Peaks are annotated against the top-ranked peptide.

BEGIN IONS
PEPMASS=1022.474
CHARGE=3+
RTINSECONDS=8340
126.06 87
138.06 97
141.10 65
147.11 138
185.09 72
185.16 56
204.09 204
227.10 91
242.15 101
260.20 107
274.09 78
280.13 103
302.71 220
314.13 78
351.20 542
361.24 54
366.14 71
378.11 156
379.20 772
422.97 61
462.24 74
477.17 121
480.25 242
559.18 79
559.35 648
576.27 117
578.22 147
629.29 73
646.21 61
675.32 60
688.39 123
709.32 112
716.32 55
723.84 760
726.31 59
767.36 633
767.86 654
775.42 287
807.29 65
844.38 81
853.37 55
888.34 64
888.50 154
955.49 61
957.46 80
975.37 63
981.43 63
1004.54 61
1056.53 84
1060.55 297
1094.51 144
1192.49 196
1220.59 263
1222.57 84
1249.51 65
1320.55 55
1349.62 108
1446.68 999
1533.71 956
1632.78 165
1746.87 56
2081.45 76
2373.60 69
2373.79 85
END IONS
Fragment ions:
  147.11 y1+
  185.09 int(SP)
  227.10 int(PE)
  242.15 int(QL)
  260.20 y2+
  280.13 b3-H3PO4+
  314.13 int(SPE)
  361.24 y3+
  366.14 int(VS[+79.9663]V)
  378.11 b3+
  379.20 b4-H3PO4+
  477.17 b4+
  480.25 b5-H3PO4+
  559.18 int(PEC[+57.0215]GD)
  559.35 y5+
  578.22 b5+
  675.32 y12++
  688.39 y6+
  709.32 b7-H3PO4+
  723.84 y13++
  767.36 y14++
  767.86 y14++ M+1
  775.42 y7+
  807.29 b7+
  853.37 b9-H3PO4+
  888.50 y8+
  981.43 b10-H3PO4+
  1060.55 y10+
  1094.51 b11-H3PO4+
  1192.49 b11+
  1220.59 y11+
  1222.57 b13-H3PO4+
  1249.51 b12+
  1320.55 b13+
  1349.62 y12+
  1446.68 y13+
  1533.71 y14+
  1632.78 y15+
Assignment: [-17.0265]-QVS[+79.9663]VTNDGSQLGALVSPEC[+57.0215]GDLSEPTTLK - very high
Theoretical neutral mass: 3064.3948 Da; Protein: IQ motif and SEC7 domain-containing protein 1 (IQSEC1, Q6DN90)

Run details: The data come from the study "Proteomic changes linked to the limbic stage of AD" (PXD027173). This sample is of Homo sapiens origin. The proteins had been digested by trypsin. Precursors were fragmented using HCD; instrument: Q Exactive HF.